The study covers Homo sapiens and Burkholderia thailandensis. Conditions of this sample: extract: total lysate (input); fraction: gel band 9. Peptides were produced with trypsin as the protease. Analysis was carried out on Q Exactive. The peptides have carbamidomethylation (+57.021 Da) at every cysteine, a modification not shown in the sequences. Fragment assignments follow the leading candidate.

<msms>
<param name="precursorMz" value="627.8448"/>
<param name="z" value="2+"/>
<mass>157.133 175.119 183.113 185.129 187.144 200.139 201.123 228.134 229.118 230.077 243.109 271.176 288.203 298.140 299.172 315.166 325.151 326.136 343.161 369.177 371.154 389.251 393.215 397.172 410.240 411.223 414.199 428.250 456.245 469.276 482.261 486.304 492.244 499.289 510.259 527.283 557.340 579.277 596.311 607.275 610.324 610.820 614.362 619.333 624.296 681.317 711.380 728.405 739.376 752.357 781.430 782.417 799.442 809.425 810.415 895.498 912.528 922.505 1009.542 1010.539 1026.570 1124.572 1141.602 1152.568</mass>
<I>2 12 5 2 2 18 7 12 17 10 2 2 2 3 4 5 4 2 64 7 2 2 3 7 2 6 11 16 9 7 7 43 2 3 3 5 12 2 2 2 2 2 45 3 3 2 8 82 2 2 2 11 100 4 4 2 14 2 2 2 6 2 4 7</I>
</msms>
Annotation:
175.119 y1 +R
288.203 y2 +I
389.251 y3 +T
486.304 y4 +P
557.340 y5 +A
614.362 y6 +G
728.405 y7 +N
799.442 y8 +A
912.528 y9 +L
1026.570 y10 +N
1141.602 y11 +D
229.118 b2 +LD
343.161 b3 +N
456.245 b4 +L
527.283 b5 +A
271.176 y2-NH3
469.276 y4-NH3
299.172 y6-NH3²⁺
711.380 y7-NH3
781.430 y8-H2O
782.417 y8-NH3
895.498 y9-NH3
1009.542 y10-NH3
1124.572 y11-NH3
325.151 b3-H2O
326.136 b3-NH3
510.259 b5-NH3
624.296 b6-NH3
681.317 b7-NH3
752.357 b8-NH3
201.123 a2
315.166 a3
428.250 a4
499.289 a5
619.333 parent-NH3²⁺
157.133 int(LA-CO)
185.129 int(LA)
200.139 int(NL-CO)
228.134 int(NL)
230.077 int(DN)
243.109 int(ANG)
414.199 int(DNLA)
1010.539 y10-NH3 M+1
Plausible peptides:
#1 LDNLANGAPTIR - almost certain
Elemental formula: C53H91N17O18; Calculated mass: 1253.6728 Da; Precursor mass error: +1.8 ppm; Intensity explained: 88%; From protein: Gram-negative porin family protein (C7S16_4440, A0AAW9CL64); Residues: 267-278; Neutral mass: 1253.675 Da; Order taken from the database: none